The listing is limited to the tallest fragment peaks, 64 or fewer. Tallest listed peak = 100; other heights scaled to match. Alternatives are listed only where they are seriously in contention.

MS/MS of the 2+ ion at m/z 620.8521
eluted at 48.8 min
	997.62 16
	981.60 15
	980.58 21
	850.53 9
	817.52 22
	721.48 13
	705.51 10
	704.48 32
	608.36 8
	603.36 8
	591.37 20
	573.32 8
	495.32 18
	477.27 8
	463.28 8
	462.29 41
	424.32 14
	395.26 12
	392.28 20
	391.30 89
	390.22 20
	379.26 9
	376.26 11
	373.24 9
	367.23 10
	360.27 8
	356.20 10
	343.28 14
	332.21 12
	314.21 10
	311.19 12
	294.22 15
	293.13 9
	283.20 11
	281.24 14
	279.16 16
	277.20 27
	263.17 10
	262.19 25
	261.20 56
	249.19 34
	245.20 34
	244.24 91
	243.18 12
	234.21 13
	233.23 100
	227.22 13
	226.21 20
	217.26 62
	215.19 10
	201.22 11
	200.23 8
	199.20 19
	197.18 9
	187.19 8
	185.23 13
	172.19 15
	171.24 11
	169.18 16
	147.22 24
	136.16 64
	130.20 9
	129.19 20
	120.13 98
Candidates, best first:
* LFYLIEAPFK (99%)
Modified residues: none
Elemental formula: C64H93N11O14
Calculated monoisotopic mass: 1239.6903 Da
Share of listed intensity explained: 52%
Bonds covered: 8 of 9
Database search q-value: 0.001
Protein match: Adipocyte plasma membrane-associated protein (LOC552536, A0A7M7GAJ0)
Position in protein: 308-317
Species: Apis mellifera
Measured neutral mass: 1239.690 Da
Peak identities:
	997.62 16 (none)
	981.60 15 (y8 isotope)
	980.58 21 (y8)
	850.53 9 (b7)
	817.52 22 (y7)
	721.48 13 (none)
	705.51 10 (y6 isotope)
	704.48 32 (y6)
	608.36 8 (none)
	603.36 8 (none)
	591.37 20 (y5)
	573.32 8 (y5-H2O)
	495.32 18 (none)
	477.27 8 (none)
	463.28 8 (y4 isotope)
	462.29 41 (y4)
	424.32 14 (b3)
	395.26 12 (none)
	392.28 20 (y3 isotope)
	391.30 89 (y3)
	390.22 20 (none)
	379.26 9 (none)
	376.26 11 (none)
	373.24 9 (y3-H2O)
	367.23 10 (none)
	360.27 8 (none)
	356.20 10 (none)
	343.28 14 (none)
	332.21 12 (none)
	314.21 10 (none)
	311.19 12 (none)
	294.22 15 (y2)
	293.13 9 (none)
	283.20 11 (none)
	281.24 14 (none)
	279.16 16 (none)
	277.20 27 (y2-NH3)
	263.17 10 (none)
	262.19 25 (none)
	261.20 56 (b2)
	249.19 34 (none)
	245.20 34 (none)
	244.24 91 (none)
	243.18 12 (b2-H2O)
	234.21 13 (none)
	233.23 100 (a2)
	227.22 13 (none)
	226.21 20 (none)
	217.26 62 (none)
	215.19 10 (none)
	201.22 11 (none)
	200.23 8 (none)
	199.20 19 (none)
	197.18 9 (none)
	187.19 8 (none)
	185.23 13 (none)
	172.19 15 (none)
	171.24 11 (none)
	169.18 16 (none)
	147.22 24 (y1)
	136.16 64 (immonium Y)
	130.20 9 (none)
	129.19 20 (y1-H2O)
	120.13 98 (immonium F)

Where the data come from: Sample: Apis mellifera. Proteolysis: trypsin. Tandem mass spectra were obtained on Orbitrap Exploris 240 by means of HCD fragmentation. Low-resolution MS/MS; allow 0.5 m/z on fragment masses.